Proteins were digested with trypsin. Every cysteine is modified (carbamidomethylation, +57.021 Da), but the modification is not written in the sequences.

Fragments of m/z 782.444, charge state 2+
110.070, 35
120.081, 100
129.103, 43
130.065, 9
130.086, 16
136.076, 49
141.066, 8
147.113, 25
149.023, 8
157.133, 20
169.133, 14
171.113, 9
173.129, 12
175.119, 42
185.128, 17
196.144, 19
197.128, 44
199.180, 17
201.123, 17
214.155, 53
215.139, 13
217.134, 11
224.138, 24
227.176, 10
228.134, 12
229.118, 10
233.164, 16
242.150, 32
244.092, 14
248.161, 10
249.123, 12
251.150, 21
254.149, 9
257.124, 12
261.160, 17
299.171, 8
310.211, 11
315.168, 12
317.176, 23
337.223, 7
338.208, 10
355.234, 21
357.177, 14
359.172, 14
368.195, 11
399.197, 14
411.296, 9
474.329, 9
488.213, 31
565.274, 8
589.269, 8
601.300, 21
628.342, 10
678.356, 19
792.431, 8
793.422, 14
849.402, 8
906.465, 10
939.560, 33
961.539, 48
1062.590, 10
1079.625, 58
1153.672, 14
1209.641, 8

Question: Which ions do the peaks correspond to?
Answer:
mz,ion
147.113,y1 +K
248.161,y2 +T
474.329,y4 +LL
961.539,y8
1062.590,y9 +T
1209.641,y10 +F
242.150,b2 +QL
355.234,b3 +I
129.103,y1-18
130.086,y1-17
224.138,b2-18
337.223,b3-18
338.208,b3-17
214.155,a2
357.177,internal-NEL
359.172,internal-PFN
488.213,internal-PFNE
601.300,internal-PFNEL
120.081,imm F

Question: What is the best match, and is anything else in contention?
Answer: QLIFTPFNELLTK [0.99]